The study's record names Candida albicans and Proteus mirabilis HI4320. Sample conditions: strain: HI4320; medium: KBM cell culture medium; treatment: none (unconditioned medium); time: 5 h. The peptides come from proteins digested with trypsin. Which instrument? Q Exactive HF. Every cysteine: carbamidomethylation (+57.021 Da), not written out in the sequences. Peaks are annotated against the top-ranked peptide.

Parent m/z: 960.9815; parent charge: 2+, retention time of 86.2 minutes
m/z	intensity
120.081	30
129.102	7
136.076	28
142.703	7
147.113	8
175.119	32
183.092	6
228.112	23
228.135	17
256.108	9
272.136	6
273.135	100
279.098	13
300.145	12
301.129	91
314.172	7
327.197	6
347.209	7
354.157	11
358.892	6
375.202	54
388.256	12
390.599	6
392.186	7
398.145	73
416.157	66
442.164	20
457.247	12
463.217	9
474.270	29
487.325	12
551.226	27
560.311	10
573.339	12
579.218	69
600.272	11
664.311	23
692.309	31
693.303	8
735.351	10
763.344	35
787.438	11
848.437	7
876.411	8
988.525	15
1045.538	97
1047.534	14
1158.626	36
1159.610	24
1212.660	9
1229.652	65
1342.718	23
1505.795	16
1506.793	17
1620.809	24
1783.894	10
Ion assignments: 175.119 (y1), 560.311 (y5), 787.438 (y8), 988.525 (y11), 1045.538 (y12), 1158.626 (y13), 1229.652 (y14), 1342.718 (y15), 1505.795 (y16), 1620.809 (y17), 1783.894 (y18), 301.129 (b2), 416.157 (b3), 579.218 (b4), 692.309 (b5), 763.344 (b6), 876.411 (b7), 272.136 (y2-NH3), 457.247 (y10-H2O^2+), 398.145 (b3-H2O), 273.135 (a2), 551.226 (a4), 664.311 (a5), 228.135 (int IN), 279.098 (int YD), 442.164 (int YDY), 463.217 (int DYIA), 136.076 (imm. Y), 1506.793 (y16 M+1)
Plausible peptides:
- HYDYIAIGGGSGGIASINR [99%]
Mods: none
Chemical formula: C84H129N25O27
Theoretical neutral mass: 1919.9490 Da
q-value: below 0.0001
Precursor neutral mass: 1919.948 Da
Order not shown by the fragments: G9-S11, G12-I14, A15-N18